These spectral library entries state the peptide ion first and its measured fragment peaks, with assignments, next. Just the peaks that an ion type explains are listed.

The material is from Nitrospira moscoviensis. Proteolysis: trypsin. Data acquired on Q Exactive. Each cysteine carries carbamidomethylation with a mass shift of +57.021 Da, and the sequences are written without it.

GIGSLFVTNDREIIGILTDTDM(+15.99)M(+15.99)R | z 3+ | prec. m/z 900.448
228.133	3733 [b3]
240.133	4707 [internal IGS-H2O]
258.145	2114 [internal IGS]
284.196	1993 [internal IIG]
287.171	1949 [a4]
297.154	6475 [b4-H2O]
315.165	6084 [b4]
405.188	4243 [y3-CH4SO]
410.238	3037 [b5-H2O]
469.185	3057 [y3]
621.263	4885 [y5-CH4SO]
685.259	4441 [y5]
736.288	4783 [y6-CH4SO]
800.287	2493 [y6]
837.334	10000 [y7-CH4SO]
950.419	6465 [y8-CH4SO]
1014.414	4763 [y8]
1104.546	7119 [y19-CH4SO++]
1120.526	5845 [y10-CH4SO]
1136.547	2050 [y19++]
1184.526	2017 [y10]
1233.616	5547 [y11-CH4SO]
1289.642	2351 [b12]
1402.728	3843 [b13]
1572.829	2483 [b15]
Assignment confidence: very high

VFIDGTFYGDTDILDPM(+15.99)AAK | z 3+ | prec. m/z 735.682
201.122	1711 [y2-NH3]
218.148	1062 [y2]
219.148	4750 [a2]
247.143	4232 [b2]
256.091	1297 [internal DGT-H2O]
274.102	1202 [internal DGT]
289.186	1581 [y3]
316.130	1435 [internal PM(+15.99)A]
336.118	1130 [internal YGD]
360.224	706 [b3]
376.186	1063 [internal FID]
387.170	1237 [internal PM(+15.99)AA]
469.274	7714 [y5-CH4SO]
533.273	10000 [y5]
584.305	1312 [y6-CH4SO]
615.305	877 [b6-H2O]
648.300	3686 [y6]
697.386	1423 [y7-CH4SO]
761.382	4039 [y7]
780.390	725 [b7]
874.462	1220 [y8]
989.484	718 [y9]
Assignment confidence: very high

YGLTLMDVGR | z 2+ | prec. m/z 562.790
86.097	10000 [immonium L/I]
104.052	629 [immonium M]
136.075	5718 [immonium Y]
175.118	2006 [y1]
187.144	982 [internal LT-CO]
193.096	611 [a2]
215.138	929 [internal LT]
221.091	2505 [b2]
272.159	533 [internal GLT]
331.207	2925 [y3]
435.219	547 [b4]
446.233	934 [y4]
577.272	2603 [y5]
690.355	2416 [y6]
791.406	2490 [y7]
961.496	1427 [y9]
Assignment confidence: very high

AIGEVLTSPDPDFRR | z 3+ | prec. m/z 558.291
120.081	1011 [immonium F]
143.117	320 [internal IG-CO]
157.096	322 [internal SP-CO]
157.133	10000 [a2]
159.075	428 [internal GE-CO]
171.112	471 [internal IG]
175.118	2773 [y1]
185.091	384 [internal SP]
185.128	2585 [b2]
185.164	1061 [internal VL-CO]
187.070	1826 [internal GE]
187.143	406 [internal LT-CO]
197.127	327 [internal LT-H2O]
201.122	525 [internal EV-CO]
213.086	922 [internal PD]
213.158	599 [internal VL]
215.138	403 [internal LT]
229.116	349 [internal EV]
239.647	1852 [y3++]
242.149	742 [b3]
286.139	2327 [internal GEV]
300.118	377 [internal SPD]
300.152	394 [internal IGE]
345.686	5986 [y5++]
443.212	318 [y7-NH3++]
478.287	1055 [y3]
495.240	446 [y8++]
516.256	692 [internal PDFR]
545.767	754 [y9++]
602.310	792 [y10++]
651.845	931 [y11++]
672.353	1298 [y5-H2O]
690.364	2595 [y5]
744.873	2206 [y13++]
972.456	293 [y8-NH3]
Assignment confidence: very high

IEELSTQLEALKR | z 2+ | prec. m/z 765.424
175.118	7638 [y1]
215.138	8848 [a2]
243.132	10000 [b2]
259.091	1906 [internal EE]
372.174	6694 [b3]
487.331	2329 [y4]
616.373	2503 [y5]
729.456	2258 [y6]
958.557	2668 [y8]
1045.589	7574 [y9]
1158.673	2481 [y10]
1287.715	2373 [y11]
Assignment confidence: very high